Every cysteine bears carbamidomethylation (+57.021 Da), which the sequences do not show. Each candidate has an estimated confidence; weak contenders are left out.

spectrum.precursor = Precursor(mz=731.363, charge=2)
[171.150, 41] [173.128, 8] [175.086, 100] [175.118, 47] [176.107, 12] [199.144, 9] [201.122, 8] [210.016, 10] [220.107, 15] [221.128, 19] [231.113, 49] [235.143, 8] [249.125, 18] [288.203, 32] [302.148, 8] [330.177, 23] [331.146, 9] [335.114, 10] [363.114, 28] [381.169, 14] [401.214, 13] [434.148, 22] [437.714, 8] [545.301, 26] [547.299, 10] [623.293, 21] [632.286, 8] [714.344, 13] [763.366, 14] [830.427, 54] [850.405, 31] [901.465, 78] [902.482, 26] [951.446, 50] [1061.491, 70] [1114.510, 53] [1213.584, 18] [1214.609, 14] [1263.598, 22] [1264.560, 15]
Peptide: FTVYTSSELQMR (highly likely, 90%)
Modified residues: none; Calculated mass: 1460.6970 Da; Matched intensity: 32%; Cleavages seen: 7 of 11; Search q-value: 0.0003; Protein's organism: Homo sapiens; Neutral mass: 1460.711 Da; Order not fixed by the main ion series: F1-T2, S7-E8, L9-M11
Fragment matches: y1 at 175.118, y4 at 547.299, y6 at 763.366, y7 at 850.405, y8 at 951.446, y9 at 1114.510, y10 at 1213.584, b2 at 249.125, b2-H2O at 231.113, b3-H2O at 330.177, a2 at 221.128

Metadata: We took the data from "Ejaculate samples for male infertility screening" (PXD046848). Source species: Homo sapiens. For digestion, trypsin was used. The experiment used Q Exactive HF as its mass spectrometer.